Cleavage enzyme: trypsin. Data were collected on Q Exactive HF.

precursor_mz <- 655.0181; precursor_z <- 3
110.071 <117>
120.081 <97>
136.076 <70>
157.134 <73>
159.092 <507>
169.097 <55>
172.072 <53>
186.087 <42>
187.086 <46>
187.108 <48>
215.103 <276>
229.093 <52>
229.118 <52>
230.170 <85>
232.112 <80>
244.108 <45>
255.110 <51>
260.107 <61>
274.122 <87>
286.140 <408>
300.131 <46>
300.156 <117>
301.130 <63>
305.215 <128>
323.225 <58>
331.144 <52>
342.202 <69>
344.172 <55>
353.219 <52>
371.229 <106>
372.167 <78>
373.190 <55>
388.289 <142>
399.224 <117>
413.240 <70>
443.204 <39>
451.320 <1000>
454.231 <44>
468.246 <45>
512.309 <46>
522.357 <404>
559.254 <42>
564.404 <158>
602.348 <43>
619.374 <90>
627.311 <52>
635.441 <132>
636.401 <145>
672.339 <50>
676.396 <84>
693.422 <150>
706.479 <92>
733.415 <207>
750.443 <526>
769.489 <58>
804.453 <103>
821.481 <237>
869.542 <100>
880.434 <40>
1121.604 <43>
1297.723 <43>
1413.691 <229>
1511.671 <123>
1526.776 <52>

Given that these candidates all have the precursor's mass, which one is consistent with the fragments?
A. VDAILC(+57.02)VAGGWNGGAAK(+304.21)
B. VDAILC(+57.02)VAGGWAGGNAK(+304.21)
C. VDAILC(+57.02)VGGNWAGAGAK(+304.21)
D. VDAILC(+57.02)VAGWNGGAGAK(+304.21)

VDAILC(+57.02)VAGGWAGGNAK(+304.21), listed as B. For the b and y ions, the match counts are 9 for A, 12 for B, 7 for C and 8 for D.

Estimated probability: 99%
Matched peaks:
imm W: 159.092
internal-GN: 172.072
internal-NA: 186.087
a2: 187.108
b2: 215.103
internal-GGN: 229.093
internal-C(+57.02)V-CO: 232.112
internal-GW: 244.108
internal-C(+57.02)V: 260.107
internal-LC(+57.02): 274.122
b3: 286.140
internal-AGGN: 300.131
internal-DAI: 300.156
internal-GGW: 301.130
cleaved tag: 305.215
internal-C(+57.02)VA: 331.144
a4: 371.229
internal-AGGW: 372.167
internal-LC(+57.02)V: 373.190
b4: 399.224
internal-DAIL: 413.240
y1: 451.320
b5: 512.309
y2: 522.357
y3-NH3: 619.374
y3: 636.401
b6: 672.339
y4-NH3: 676.396
y4: 693.422
y5-NH3: 733.415
y5: 750.443
y6-NH3: 804.453
y6: 821.481
y9: 1121.604